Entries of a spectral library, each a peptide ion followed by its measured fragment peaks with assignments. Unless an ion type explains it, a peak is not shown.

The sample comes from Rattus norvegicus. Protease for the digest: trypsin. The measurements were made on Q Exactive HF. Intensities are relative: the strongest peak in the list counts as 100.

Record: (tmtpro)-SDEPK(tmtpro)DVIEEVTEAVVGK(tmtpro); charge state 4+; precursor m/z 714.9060
    231.10 : 5% [int. TE]
    241.08 : 2% [int. EE-H2O]
    243.13 : 4% [int. IE]
    259.09 : 6% [int. EE]
    302.13 : 3% [int. TEA]
    305.21 : 5% [whole tag]
    372.18 : 4% [int. IEE]
    451.32 : 31% [y1]
    507.27 : 5% [b2]
    508.34 : 60% [y2]
    607.41 : 43% [y3]
    636.32 : 13% [b3]
    645.39 : 10% [int. PK(tmtpro)D]
    706.48 : 11% [y4]
    777.52 : 5% [y5]
    986.59 : 3% [int. PK(tmtpro)DVIE]
    1165.67 : 14% [b5]
    1262.69 : 3% [b6-H2O]
    1280.69 : 55% [b6]
    1351.78 : 3% [a7]
    1361.76 : 4% [b7-H2O]
    1379.77 : 100% [b7]
    1464.86 : 3% [a8]
    1474.84 : 3% [b8-H2O]
    1492.85 : 74% [b8]
    1621.89 : 52% [b9]
    1722.94 : 6% [a10]
    1732.92 : 3% [b10-H2O]
    1750.94 : 82% [b10]
    1822.01 : 3% [a11]
    1850.00 : 22% [b11]
    1933.04 : 17% [b12-H2O]
    1951.05 : 20% [b12]
    2062.09 : 9% [b13-H2O]
    2080.09 : 13% [b13]
    2151.13 : 12% [b14]
ID confidence: 0.99

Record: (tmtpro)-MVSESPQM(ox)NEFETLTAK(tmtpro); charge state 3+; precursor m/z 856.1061
    120.08 : 8% [Imm-F]
    226.12 : 11% [int. PQ]
    244.09 : 5% [int. NE]
    262.09 : 5% [int. M(ox)N]
    277.12 : 3% [int. EF]
    305.21 : 7% [whole tag]
    373.15 : 8% [int. PQM(ox)]
    391.13 : 6% [int. M(ox)NE]
    436.26 : 14% [b1]
    451.32 : 41% [y1]
    487.20 : 6% [int. PQM(ox)N]
    522.36 : 39% [y2]
    535.32 : 19% [b2]
    605.39 : 3% [y3-H2O]
    616.24 : 11% [int. PQM(ox)NE]
    622.36 : 9% [b3]
    623.41 : 64% [y3]
    723.40 : 5% [a4]
    733.39 : 5% [b4-H2O]
    736.49 : 20% [y4]
    751.40 : 41% [b4]
    810.43 : 8% [a5]
    819.53 : 4% [y5-H2O]
    820.42 : 18% [b5-H2O]
    837.54 : 22% [y5]
    838.43 : 100% [b5]
    917.47 : 3% [b6-H2O]
    948.57 : 5% [y6-H2O]
    966.58 : 13% [y6]
    1035.55 : 5% [a7]
    1045.53 : 6% [b7-H2O]
    1063.54 : 34% [b7]
    1095.64 : 3% [y7-H2O]
    1113.65 : 10% [y7]
    1146.58 : 6% [b8-CH4SO]
    1192.57 : 4% [b8-H2O]
    1210.58 : 20% [b8]
    1307.60 : 3% [b9-NH3]
    1324.62 : 5% [b9]
    1389.67 : 13% [b10-CH4SO]
    1436.64 : 4% [b10-NH3]
    1453.66 : 30% [b10]
ID confidence: 0.99

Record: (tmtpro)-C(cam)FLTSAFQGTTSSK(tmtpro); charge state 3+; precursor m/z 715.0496
    120.08 : 100% [Imm-F]
    186.09 : 7% [int. QG]
    276.13 : 16% [int. FQ]
    305.21 : 17% [whole tag]
    451.32 : 82% [y1]
    465.25 : 25% [b1]
    538.35 : 56% [y2]
    584.32 : 7% [a2]
    612.31 : 74% [b2]
    625.38 : 67% [y3]
    697.40 : 8% [a3]
    725.40 : 72% [b3]
    726.44 : 39% [y4]
    808.43 : 24% [b4-H2O]
    826.44 : 49% [b4]
    827.48 : 14% [y5]
    866.49 : 14% [y6-H2O]
    884.50 : 43% [y6]
    895.47 : 60% [b5-H2O]
    913.48 : 37% [b5]
    956.52 : 11% [a6]
    966.50 : 53% [b6-H2O]
    984.51 : 70% [b6]
    994.55 : 6% [y7-H2O]
    995.53 : 6% [y7-NH3]
    1012.56 : 7% [y7]
    1103.59 : 8% [a7]
    1131.58 : 31% [b7]
    1259.64 : 7% [b8]
    1316.66 : 14% [b9]
ID confidence: 0.99